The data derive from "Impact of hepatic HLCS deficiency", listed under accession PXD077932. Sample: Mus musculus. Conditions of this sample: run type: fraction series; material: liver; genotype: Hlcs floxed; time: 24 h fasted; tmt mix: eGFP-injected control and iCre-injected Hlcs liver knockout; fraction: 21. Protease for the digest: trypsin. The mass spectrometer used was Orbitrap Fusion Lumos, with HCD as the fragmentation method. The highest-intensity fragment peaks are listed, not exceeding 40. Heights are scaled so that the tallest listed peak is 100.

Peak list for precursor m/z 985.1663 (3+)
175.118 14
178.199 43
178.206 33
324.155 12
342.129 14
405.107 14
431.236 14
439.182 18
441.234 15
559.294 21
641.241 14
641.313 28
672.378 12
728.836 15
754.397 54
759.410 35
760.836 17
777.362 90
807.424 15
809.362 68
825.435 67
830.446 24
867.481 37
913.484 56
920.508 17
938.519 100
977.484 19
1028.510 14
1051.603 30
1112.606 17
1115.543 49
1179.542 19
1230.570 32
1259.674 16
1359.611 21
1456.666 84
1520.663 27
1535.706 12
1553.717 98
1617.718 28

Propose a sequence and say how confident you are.
LPLTEAELALIATPPEDSDM[Oxidation]ASLQQQR
Probability correct: 99%

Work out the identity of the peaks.
938.519	b9+
1553.717	y14-CH4SO+
777.362	y14-CH4SO++
1456.666	y13-CH4SO+
809.362	y14++
913.484	y8-CH4SO+
754.397	b7+
1115.543	y10-CH4SO+
867.481	b8+
759.410	y6+
1230.570	y11-CH4SO+
1051.603	b10+
641.313	int. PLTEAE
1617.718	y14+
1520.663	y13+
830.446	y7+
1359.611	y12-CH4SO+
559.294	y4+
977.484	y8+
1179.542	y10+
439.182	int. PPED
760.836	y13++
920.508	b9-H2O+
441.234	int. PLTE
728.836	y13-CH4SO++
641.241	int. PPEDSD
1028.510	y9-CH4SO+
175.118	y1+
342.129	int. PED
431.236	y3+
672.378	y5+
324.155	int. PPE